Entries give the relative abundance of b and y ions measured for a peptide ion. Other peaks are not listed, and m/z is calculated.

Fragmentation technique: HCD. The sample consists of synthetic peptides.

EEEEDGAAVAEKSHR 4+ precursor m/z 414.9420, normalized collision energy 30
364.20, 1.00 = y6++
449.25, 0.61 = y8++
413.73, 0.58 = y7++
399.21, 0.18 = y3
727.38, 0.13 = y6
175.12, 0.12 = y1
259.09, 0.12 = b2
513.28, 0.12 = y10++
527.30, 0.12 = y4
328.68, 0.10 = y5++
484.77, 0.10 = y9++
264.16, 0.09 = y4++
276.16, 0.07 = y7+++
656.35, 0.07 = y5
299.83, 0.05 = y8+++
388.14, 0.05 = b3
312.18, 0.04 = y2
570.79, 0.04 = y11++
517.18, 0.03 = b4
689.23, 0.03 = b6
323.51, 0.02 = y9+++
342.52, 0.01 = y10+++
760.26, 0.01 = b7
826.45, 0.01 = y7

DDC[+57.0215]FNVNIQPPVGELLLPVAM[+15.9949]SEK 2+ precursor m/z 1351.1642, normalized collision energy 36
777.38, 1.00 = y7
751.27, 0.42 = b6
391.09, 0.24 = b3
978.40, 0.23 = b8
652.20, 0.18 = b5
890.47, 0.16 = y8
581.26, 0.15 = y5
798.44, 0.15 = y15++
865.31, 0.09 = b7
538.16, 0.08 = b4
363.19, 0.07 = y3
510.22, 0.07 = y4
1003.55, 0.05 = y9
1302.70, 0.05 = y12
1106.46, 0.04 = b9
1116.63, 0.04 = y10
1595.87, 0.03 = y15
680.33, 0.02 = y6
147.11, 0.01 = y1
1245.68, 0.01 = y11
1498.82, 0.01 = y14

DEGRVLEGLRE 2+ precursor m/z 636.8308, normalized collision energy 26
579.32, 1.00 = y10++
514.80, 0.52 = y9++
474.27, 0.14 = y4
563.30, 0.14 = b10++
799.39, 0.09 = b7
815.46, 0.06 = y7
716.39, 0.05 = y6
148.06, 0.04 = y1
245.08, 0.03 = b2
458.20, 0.03 = b4
603.31, 0.03 = y5
969.50, 0.03 = b9
670.35, 0.02 = b6
856.42, 0.02 = b8
557.27, 0.01 = b5

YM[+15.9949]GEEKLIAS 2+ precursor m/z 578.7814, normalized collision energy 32
867.39, 1.00 = b7
177.09, 0.77 = y2
311.11, 0.64 = b2
846.46, 0.61 = y8
106.05, 0.47 = y1
754.31, 0.38 = b6
980.48, 0.37 = b8
497.17, 0.25 = b4
626.21, 0.23 = b5
368.13, 0.20 = b3
434.20, 0.20 = b7++
660.39, 0.15 = y6
993.49, 0.15 = y9
423.73, 0.09 = y8++
490.74, 0.09 = b8++
531.35, 0.09 = y5
1051.51, 0.08 = b9
377.66, 0.07 = b6++
789.44, 0.07 = y7
290.17, 0.05 = y3